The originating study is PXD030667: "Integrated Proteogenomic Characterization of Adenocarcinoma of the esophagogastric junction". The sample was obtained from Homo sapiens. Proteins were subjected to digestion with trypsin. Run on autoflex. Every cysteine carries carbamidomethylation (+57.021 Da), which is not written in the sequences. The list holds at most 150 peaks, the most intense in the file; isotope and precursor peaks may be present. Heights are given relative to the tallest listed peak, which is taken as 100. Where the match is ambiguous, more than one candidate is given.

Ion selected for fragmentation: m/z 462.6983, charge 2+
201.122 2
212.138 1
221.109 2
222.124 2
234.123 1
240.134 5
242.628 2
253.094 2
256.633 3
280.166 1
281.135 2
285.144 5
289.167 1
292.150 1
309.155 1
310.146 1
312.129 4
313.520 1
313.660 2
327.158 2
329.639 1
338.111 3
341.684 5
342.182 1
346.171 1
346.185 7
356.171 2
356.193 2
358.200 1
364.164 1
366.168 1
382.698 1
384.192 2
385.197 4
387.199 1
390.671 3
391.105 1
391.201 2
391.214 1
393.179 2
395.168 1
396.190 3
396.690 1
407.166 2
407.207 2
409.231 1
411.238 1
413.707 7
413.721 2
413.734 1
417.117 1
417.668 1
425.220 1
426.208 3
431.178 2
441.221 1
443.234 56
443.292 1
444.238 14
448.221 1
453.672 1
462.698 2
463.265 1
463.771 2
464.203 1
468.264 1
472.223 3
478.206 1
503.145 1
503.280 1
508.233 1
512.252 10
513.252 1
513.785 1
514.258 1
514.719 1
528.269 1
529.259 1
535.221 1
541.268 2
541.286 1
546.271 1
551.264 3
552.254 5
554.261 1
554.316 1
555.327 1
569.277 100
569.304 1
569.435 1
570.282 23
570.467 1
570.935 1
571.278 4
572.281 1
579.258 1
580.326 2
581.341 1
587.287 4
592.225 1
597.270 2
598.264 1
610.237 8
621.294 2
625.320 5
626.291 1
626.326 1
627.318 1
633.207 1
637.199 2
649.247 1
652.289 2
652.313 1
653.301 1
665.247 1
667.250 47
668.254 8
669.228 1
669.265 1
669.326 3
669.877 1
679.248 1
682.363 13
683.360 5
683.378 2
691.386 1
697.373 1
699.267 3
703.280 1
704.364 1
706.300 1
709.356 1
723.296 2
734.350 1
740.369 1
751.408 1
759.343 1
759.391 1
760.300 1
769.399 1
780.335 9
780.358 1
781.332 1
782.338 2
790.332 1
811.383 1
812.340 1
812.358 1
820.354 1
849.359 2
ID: GSLGS[Phospho]PGNR
Probability correct: 0.99
Formula: C33H58N13O16P; Theoretical neutral mass: 923.3862 Da; Protein: Harmonin (USH1C, Q9Y6N9); Neutral mass: 923.382 Da; Residues the ladder does not order: G1-S2, N8-R9
Peak labels: 201.122 = SL internal, 222.124 = y4++, 240.134 = b3-H2O, 256.633 = y5-H3PO4++, 285.144 = y6-H3PO4++, 289.167 = y2, 338.111 = LGS[Phospho] internal, 341.684 = y7-H3PO4++, 346.185 = y3, 384.192 = b5-H3PO4, 385.197 = y8-H3PO4++, 390.671 = y7++, 413.707 = parent-H3PO4++, 426.208 = y4-NH3, 443.234 = y4, 444.238 = y4 isotope, 462.698 = parent++, 512.252 = y5-H3PO4, 513.252 = y5-H3PO4 isotope, 569.277 = y6-H3PO4, 570.282 = y6-H3PO4 isotope, 592.225 = y5-H2O, 610.237 = y5, 649.247 = y6-H2O, 652.313 = b8-H3PO4, 667.250 = y6, 668.254 = y6 isotope, 682.363 = y7-H3PO4, 683.360 = y7-H3PO4 isotope, 769.399 = y8-H3PO4, 780.335 = y7, 781.332 = y7 isotope, 849.359 = y8-H2O